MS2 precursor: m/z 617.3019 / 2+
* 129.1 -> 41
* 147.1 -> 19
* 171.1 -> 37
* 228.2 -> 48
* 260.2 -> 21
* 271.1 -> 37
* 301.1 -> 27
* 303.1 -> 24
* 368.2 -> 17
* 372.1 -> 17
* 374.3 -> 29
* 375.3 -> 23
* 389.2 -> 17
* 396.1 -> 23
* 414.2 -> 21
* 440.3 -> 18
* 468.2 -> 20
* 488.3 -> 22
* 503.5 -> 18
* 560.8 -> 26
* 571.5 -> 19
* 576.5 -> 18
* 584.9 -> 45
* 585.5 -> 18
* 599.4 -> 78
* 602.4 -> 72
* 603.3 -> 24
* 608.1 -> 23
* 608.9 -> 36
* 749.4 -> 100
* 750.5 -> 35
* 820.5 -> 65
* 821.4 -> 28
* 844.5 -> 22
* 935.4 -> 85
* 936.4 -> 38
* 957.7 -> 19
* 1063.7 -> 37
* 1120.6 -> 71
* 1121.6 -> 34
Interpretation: IGGADAFNNAAGR, probability 99%
Modifications: none | Calculated mass: 1232.5898 Da | Precursor error: -0.4 ppm | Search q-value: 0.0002 | Source protein: Extracellular solute-binding protein family 1 (Ccel_1133, B8HZZ0) | Location: 233-245 | Measured neutral mass: 1232.589 Da
Fragment annotation: 171.1 -> b(2) | 228.2 -> b(3) | 303.1 -> y(3) | 374.3 -> y(4) | 396.1 -> b(5)-H2O | 414.2 -> b(5) | 488.3 -> y(5) | 560.8 -> y(12)++ | 602.4 -> y(6) | 603.3 -> y(6) M+1 | 608.1 -> precursor-H2O++ | 749.4 -> y(7) | 750.5 -> y(7) M+1 | 820.5 -> y(8) | 821.4 -> y(8) M+1 | 935.4 -> y(9) | 936.4 -> y(9) M+1 | 1063.7 -> y(11) | 1120.6 -> y(12) | 1121.6 -> y(12) M+1

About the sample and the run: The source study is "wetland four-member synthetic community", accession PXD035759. Recorded for this sample: organism: Ruminiclostridium cellulolyticum + Desulfovibrio vulgaris + Methanospirillum hungatei + Methanosaeta concilii; strain: H10 + Hildenborough + JF-1 + GP6; material: cells (quad-culture cell pellet); medium: modified VM medium with 10 g/L cellulose. The digest was prepared with trypsin. Spectra from LTQ Orbitrap Elite, fragmentation method HCD. MS2 resolution: low (0.5 m/z tolerance).